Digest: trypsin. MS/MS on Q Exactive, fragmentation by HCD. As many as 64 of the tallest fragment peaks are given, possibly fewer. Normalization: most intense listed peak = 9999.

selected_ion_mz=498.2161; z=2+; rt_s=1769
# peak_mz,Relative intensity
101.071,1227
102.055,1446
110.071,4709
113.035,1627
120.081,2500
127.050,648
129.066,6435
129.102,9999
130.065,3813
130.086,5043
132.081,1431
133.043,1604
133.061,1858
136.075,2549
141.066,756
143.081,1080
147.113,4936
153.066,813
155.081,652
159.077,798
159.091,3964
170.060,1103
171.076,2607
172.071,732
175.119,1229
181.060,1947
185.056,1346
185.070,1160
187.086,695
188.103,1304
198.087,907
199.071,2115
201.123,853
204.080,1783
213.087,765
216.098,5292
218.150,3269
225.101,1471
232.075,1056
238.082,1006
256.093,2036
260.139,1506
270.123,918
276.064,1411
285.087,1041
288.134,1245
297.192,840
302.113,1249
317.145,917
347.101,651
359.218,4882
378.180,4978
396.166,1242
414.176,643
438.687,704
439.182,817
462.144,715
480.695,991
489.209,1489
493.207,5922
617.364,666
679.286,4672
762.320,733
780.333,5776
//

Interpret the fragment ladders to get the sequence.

For the precursor at m/z 498.2161 in charge state 2+, the neutral mass is 994.418 Da.

y series, C-terminal end first, starting from the mass of water plus a proton (19.018):
y1 147.113: +128.095 = K
y2 218.150: +71.037 = A
y3 378.180: +160.030 = C(+57.02)
y4 493.207: +115.027 = D
y5 679.286: +186.079 = W
y6 780.333: +101.047 = T
Gap between the last y ion and the whole peptide (MH+): 215.09 = perhaps N + T, or Q + S (order unknown)

b ladder from the N-terminus, baseline proton = 1.007:
b2 216.098: +215.091 = perhaps N + T, or Q + S (order unknown)
b3 317.145: +101.047 = T

Result: (215.091 Da)TWDC(+57.02)AK, incomplete where a mass is shown.

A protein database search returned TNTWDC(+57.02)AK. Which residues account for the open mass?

The gap of 215.091 is TN, calculated 215.091.
Whole peptide: calculated 994.418 Da, measured 994.418.

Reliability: 99%
Labelled peaks: y1 +K = 147.113, y2 +A = 218.150, y3 +C(+57.02) = 378.180, y4 +D = 493.207, y5 +W = 679.286, y6 +T = 780.333, b2 +TN = 216.098, b3 +T = 317.145, y1-H2O = 129.102, y1-NH3 = 130.086, y2-NH3 = 201.123, y6-H2O = 762.320, y7-H2O^2 = 438.687, y7-NH3^2 = 439.182, b2-H2O = 198.087, b2-NH3 = 199.071, a2 = 188.103, precursor-H2O^2 = 489.209, int. DC(+57.02)A = 347.101, int. WDC(+57.02) = 462.144, immonium C(cam) = 133.043, immonium W = 159.091